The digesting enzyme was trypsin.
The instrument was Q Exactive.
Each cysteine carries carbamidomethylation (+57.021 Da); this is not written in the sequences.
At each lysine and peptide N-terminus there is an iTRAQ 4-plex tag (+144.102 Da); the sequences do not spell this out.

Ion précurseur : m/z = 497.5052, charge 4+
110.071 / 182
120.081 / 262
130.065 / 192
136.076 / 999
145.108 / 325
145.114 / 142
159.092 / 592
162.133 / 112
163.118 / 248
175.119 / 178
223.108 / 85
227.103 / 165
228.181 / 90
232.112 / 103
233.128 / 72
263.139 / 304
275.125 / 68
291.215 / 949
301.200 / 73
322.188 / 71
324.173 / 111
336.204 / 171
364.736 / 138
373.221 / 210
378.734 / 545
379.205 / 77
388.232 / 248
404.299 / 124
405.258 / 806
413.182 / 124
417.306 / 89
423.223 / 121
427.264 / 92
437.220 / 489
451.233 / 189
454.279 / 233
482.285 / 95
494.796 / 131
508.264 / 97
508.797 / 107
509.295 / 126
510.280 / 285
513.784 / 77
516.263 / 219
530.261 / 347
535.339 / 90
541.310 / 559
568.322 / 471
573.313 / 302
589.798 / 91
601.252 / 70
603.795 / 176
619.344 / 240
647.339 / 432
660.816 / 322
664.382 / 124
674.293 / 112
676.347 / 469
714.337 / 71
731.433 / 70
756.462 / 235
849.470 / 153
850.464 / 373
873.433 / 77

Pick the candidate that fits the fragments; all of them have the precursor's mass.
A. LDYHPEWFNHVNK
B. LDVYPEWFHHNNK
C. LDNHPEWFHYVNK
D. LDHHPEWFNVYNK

Option D.

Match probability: 99%
Marked peaks: 291.215 y1, 405.258 y2, 568.322 y3, 373.221 b2, 510.280 b3, 647.339 b4, 324.173 b4++, 873.433 b6, 437.220 b6++, 530.261 b7++, 603.795 b8++, 660.816 b9++, 388.232 y2-NH3, 482.285 a3, 619.344 a4, 227.103 int(PE), 263.139 int(VY), 275.125 int(HH), 413.182 int(PEW), 674.293 int(PEWFN), 110.071 imm H, 120.081 imm F, 136.076 imm Y, 159.092 imm W, 145.108 tag ion